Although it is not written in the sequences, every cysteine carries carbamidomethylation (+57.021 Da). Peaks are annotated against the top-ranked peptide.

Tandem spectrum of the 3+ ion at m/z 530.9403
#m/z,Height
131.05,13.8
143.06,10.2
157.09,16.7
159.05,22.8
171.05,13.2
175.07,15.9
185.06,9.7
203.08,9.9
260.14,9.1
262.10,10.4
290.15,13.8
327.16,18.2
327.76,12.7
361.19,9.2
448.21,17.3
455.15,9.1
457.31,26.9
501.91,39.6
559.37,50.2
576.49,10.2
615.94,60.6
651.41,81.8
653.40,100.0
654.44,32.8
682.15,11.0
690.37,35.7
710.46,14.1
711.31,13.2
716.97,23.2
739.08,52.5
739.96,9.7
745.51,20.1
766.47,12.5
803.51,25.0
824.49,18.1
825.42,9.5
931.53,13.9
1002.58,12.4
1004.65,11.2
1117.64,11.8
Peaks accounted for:
a2+ 131.05
y1-H2O+ 157.09
y1+ 175.07
y2+ or a3+ 262.10
b3+ 290.15
b4+ 361.19
y3+ 448.21
y8++ 501.91
y9++ 559.37
y10++ 615.94
y11++ 651.41
y5+ 690.37
y12++ 716.97
y13++ 745.51
y6+ 803.51
y7+ 931.53
y8+ 1002.58
y9+ 1117.64
Putative peptide: TGMAIDAQINKWSR - confident, 99%
Mods: none
Molecular formula: C68H111N21O21S
Intensity explained: 52%
Cleavages seen: 11 of 13
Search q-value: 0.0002

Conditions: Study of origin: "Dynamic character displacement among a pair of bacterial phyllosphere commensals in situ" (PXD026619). Species listed for the study: Rhizobium sp. Leaf68 and Sphingomonas sp. Leaf257. Peptides were produced with trypsin as the protease. Fragmentation: HCD; instrument: Orbitrap Fusion. Fragments were measured at unit resolution, so match them within 0.5 m/z.